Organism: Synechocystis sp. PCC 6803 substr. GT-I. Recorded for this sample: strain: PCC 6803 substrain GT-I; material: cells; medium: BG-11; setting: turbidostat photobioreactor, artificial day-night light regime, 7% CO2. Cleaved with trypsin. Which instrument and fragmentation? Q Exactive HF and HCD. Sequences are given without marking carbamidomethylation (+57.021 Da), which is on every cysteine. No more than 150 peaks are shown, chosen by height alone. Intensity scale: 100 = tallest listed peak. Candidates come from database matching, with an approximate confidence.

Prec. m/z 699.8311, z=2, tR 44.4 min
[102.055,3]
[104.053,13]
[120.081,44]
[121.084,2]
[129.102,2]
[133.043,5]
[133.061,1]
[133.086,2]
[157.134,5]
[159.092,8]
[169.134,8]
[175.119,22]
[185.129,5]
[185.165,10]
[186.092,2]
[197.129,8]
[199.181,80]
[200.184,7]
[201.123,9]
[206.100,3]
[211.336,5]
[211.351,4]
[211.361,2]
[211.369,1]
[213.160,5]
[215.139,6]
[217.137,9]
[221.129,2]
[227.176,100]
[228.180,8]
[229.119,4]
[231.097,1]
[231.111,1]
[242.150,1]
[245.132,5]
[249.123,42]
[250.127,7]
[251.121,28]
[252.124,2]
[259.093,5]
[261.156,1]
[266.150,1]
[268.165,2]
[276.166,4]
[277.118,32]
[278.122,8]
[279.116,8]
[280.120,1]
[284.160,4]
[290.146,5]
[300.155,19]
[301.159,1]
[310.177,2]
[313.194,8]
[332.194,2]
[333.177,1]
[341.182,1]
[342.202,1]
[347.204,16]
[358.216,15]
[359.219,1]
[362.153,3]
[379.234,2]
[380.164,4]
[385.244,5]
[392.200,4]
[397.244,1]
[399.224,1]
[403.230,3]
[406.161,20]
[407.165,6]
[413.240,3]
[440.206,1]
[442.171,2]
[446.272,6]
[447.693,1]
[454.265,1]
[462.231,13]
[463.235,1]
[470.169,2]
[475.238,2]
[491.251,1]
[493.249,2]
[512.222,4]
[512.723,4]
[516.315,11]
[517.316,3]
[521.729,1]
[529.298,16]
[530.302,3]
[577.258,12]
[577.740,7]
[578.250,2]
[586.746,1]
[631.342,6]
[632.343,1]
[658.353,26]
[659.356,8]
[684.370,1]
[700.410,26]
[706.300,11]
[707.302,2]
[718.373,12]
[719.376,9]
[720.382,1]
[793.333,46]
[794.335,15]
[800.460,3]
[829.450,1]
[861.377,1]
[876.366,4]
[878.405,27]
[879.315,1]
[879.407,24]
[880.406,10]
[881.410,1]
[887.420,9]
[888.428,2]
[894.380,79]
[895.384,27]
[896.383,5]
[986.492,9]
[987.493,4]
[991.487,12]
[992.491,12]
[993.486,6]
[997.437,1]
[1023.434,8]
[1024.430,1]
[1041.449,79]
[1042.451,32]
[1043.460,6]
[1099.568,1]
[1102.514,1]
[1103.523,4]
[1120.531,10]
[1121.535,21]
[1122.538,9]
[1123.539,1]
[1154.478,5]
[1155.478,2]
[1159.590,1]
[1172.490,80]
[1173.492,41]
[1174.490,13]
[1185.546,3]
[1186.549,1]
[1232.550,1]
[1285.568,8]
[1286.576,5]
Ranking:
  ILMFTSEDDATR 0.99
PTMs: none
Error: -1.5 ppm
Matched intensity: 63%
Bonds covered: 11 of 11
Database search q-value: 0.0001
Source protein: Sll0860 protein (sll0860, P73586)
Protein's organism: Synechocystis sp.
Fragment matches: 227.176 b2; 199.181 a2; 1172.490 y10; 894.380 y8; 1041.449 y9; 793.333 y7; 120.081 immonium F; 249.123 internal FT; 1173.492 y10 13C; 1042.451 y9 13C; 251.121 internal MF-CO; 895.384 y8 13C; 175.119 y1; 347.204 y3; 358.216 b3; 794.335 y7 13C; 104.053 immonium M; 462.231 y4; 1174.490 y10 13C2; 577.258 y5; 706.300 y6; 217.137 internal LM-CO; 279.116 internal MF; 1023.434 y9-H2O; 228.180 b2 13C; 1285.568 y11; 577.740 y10-H2O++; 200.184 a2 13C; 250.127 internal FT 13C; 1043.460 y9 13C2; 245.132 internal LM; 1154.478 y10-H2O; 896.383 y8 13C2; 1286.576 y11 13C; 876.366 y8-H2O; 380.164 internal MFT; 512.723 y9-H2O++ 13C; 392.200 internal LMF; 276.166 y2; 512.222 y9-H2O++; 102.055 immonium E; 362.153 internal MFT-H2O; 121.084 immonium F 13C; 493.249 internal LMFT; 252.124 internal MF-CO 13C; 707.302 y6 13C; 221.129 internal FT-CO; 1155.478 y10-H2O 13C; 463.235 y4 13C; 447.693 y8++; 280.120 internal MF 13C; 586.746 y10++; 359.219 b3 13C; 231.111 internal FT-H2O; 1024.430 y9-H2O 13C
Likely also present: FEEICSDLIDR (2+, m/z 698.82): 277.118 b2; 290.146 y2; 403.230 y3; 406.161 b3; 516.315 y4; 631.342 y5; 718.373 y6; 878.405 y7; 991.487 y8; 1120.531 y9